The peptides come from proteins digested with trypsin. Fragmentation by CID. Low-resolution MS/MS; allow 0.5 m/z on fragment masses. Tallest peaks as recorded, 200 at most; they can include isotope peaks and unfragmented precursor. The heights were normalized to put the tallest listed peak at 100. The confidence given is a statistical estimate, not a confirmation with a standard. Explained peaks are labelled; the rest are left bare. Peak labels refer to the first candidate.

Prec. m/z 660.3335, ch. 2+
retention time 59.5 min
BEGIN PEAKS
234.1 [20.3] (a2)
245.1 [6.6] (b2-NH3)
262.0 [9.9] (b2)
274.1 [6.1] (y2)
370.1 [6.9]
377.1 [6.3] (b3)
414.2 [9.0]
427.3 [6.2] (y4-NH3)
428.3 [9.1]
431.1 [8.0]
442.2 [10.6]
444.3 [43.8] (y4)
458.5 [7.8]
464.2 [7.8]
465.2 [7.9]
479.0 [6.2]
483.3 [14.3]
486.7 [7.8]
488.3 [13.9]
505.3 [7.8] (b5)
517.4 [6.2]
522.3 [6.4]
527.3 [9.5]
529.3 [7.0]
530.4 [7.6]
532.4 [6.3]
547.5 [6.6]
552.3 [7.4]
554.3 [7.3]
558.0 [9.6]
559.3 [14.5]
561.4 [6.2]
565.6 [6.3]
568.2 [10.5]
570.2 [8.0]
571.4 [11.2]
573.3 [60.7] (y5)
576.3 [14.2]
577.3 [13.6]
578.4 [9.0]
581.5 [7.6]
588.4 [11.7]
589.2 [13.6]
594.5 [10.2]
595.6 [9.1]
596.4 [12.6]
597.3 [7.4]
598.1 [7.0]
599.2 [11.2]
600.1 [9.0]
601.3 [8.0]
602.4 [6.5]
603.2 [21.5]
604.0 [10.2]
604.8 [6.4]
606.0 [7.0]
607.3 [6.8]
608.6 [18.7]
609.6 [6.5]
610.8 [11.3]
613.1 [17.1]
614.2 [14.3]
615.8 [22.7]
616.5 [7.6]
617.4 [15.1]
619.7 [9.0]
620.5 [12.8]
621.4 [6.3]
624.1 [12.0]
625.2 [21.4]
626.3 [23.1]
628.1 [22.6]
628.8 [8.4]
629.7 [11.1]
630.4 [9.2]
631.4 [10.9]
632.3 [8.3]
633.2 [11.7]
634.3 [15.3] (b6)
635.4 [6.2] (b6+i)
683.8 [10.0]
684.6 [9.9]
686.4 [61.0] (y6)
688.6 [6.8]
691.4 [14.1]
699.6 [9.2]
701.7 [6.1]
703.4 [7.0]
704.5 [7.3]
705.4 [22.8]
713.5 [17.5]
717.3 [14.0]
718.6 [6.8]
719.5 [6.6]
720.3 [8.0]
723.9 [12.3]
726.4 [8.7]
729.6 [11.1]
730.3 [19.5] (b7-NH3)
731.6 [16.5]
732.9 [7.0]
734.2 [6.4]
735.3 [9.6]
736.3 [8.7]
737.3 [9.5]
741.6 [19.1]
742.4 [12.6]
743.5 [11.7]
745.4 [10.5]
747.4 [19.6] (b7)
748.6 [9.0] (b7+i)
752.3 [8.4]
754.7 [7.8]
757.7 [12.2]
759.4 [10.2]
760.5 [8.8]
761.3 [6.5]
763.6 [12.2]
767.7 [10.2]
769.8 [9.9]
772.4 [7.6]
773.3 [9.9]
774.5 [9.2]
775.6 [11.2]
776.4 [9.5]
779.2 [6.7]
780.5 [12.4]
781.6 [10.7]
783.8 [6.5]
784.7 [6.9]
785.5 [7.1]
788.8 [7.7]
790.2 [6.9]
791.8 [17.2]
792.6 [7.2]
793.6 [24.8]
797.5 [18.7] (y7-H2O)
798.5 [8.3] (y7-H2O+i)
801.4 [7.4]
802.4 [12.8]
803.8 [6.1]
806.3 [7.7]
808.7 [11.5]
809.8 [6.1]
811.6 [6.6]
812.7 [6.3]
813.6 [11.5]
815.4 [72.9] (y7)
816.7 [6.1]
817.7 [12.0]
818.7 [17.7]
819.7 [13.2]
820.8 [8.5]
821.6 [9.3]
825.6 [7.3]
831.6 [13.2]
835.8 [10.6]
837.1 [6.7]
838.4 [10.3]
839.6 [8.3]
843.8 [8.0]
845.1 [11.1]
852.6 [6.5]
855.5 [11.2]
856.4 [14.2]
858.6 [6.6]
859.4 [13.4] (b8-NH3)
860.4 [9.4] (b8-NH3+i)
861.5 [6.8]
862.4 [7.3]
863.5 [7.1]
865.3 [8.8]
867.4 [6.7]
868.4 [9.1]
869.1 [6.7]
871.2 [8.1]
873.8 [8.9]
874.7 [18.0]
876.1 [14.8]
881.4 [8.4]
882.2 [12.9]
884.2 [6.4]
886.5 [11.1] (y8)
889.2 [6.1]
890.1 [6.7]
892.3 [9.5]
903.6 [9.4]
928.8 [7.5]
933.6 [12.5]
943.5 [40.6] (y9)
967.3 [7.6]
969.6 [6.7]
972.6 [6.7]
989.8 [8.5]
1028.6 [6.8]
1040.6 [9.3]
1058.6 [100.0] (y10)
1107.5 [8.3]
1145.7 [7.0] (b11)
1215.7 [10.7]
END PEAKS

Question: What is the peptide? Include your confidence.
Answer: NFS[Formyl]GAELEGLVR [0.90]

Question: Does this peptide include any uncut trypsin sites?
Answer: It has none.

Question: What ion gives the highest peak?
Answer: m/z 1058.6 is y10: the last 10 residues (SGAELEGLVR), charge 1+.

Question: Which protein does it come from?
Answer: Vesicle-fusing ATPase (Nsf, P46460, Mus musculus), residues 435 to 446 (not unique: other genes encoding it, 2).

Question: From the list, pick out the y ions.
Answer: y2, y4, y5, y6, y7, y8, y9 and y10.